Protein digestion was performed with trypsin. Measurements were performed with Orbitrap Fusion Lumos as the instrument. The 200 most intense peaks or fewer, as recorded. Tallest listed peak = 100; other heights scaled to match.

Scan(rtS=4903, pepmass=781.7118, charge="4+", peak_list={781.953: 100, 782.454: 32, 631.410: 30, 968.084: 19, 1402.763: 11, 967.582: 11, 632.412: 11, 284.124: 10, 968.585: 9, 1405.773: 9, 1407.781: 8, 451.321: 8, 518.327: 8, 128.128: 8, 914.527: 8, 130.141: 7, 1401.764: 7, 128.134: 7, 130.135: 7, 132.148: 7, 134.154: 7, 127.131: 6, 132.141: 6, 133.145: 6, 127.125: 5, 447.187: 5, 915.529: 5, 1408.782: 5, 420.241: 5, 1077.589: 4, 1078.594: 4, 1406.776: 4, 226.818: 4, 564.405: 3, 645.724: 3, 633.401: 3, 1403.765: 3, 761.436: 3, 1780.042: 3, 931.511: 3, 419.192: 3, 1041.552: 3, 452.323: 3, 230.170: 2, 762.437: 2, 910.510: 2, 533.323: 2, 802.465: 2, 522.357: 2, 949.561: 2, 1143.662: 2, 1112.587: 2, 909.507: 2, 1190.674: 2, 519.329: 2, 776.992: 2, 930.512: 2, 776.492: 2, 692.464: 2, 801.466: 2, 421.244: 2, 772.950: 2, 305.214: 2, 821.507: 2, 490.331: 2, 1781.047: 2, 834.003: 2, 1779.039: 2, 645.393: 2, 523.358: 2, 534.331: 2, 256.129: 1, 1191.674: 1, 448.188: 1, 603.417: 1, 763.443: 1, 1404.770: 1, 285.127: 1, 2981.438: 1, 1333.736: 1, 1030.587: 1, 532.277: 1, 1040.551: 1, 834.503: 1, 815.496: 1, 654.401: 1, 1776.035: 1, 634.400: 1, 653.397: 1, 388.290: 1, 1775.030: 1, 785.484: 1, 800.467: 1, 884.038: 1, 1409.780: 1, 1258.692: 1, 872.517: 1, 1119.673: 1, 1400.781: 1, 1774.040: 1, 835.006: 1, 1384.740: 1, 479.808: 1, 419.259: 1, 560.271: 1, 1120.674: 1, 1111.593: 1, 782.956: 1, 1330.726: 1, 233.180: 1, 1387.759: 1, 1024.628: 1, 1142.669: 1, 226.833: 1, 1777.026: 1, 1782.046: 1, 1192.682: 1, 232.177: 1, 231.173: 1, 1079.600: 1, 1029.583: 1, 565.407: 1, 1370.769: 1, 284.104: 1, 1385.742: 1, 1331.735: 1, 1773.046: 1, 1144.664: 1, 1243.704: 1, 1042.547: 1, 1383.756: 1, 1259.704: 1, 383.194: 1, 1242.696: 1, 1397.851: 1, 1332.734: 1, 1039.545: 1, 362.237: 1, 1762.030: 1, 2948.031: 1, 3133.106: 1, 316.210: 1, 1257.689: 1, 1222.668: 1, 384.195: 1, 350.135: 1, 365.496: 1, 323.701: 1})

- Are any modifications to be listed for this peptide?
  Yes. Mods: a TMTpro tag on the N-terminus, a TMTpro tag on K14 and a TMTpro tag on K21.

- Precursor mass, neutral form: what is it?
  Multiplying (m/z − 1.00728) by 4 gives a neutral mass of 3122.818 Da.

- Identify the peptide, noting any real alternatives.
  (tmtpro)-GGVIPGEYIPAVDK(tmtpro)GIQEQLK(tmtpro)
Confidence: firm, 99%

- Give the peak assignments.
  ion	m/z
reporter ion	127.125
reporter ion	127.131
reporter ion	128.128
reporter ion	128.134
reporter ion	130.135
reporter ion	130.141
reporter ion	132.141
reporter ion	132.148
reporter ion	133.145
reporter ion	134.154
int PGE	284.124
int PGE 13C	285.127
whole tag	305.214
int GEY	350.135
b1+	362.237
int PAVD	383.194
b2+	419.259
int PGEY	447.187
int PGEY 13C	448.188
y1+	451.321
y1+ 13C	452.323
a3+	490.331
b3+	518.327
b3+ 13C	519.329
int PGEYI	560.271
y2+	564.405
y2+ 13C	565.407
a4+	603.417
b4+	631.410
b4+ 13C	632.412
y12+++	645.393
y12+++ 13C	645.724
y3+	692.464
y8++	776.492
y8++ 13C	776.992
b6+	785.484
int PAVDK(tmtpro)	815.496
y4+	821.507
y9++	834.003
y9++ 13C	834.503
y9++ 13C2	835.006
int PAVDK(tmtpro)G	872.517
b7+	914.527
b7+ 13C	915.529
y5+	949.561
y12++	967.582
y12++ 13C	968.084
y12++ 13C2	968.585
b8+	1077.589
b8+ 13C	1078.594
b8+ 13C2	1079.600
y7+	1119.673
y7+ 13C	1120.674
b17-NH3++	1143.662
b9+	1190.674
b9+ 13C	1191.674
b9+ 13C2	1192.682

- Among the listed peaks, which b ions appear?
  b1, b2, b3, b4, b6, b7, b8 and b9.

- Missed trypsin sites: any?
  Uncut after K14; total 1.

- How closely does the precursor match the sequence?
  Theoretical m/z = 781.7113, thus error = +0.6 ppm.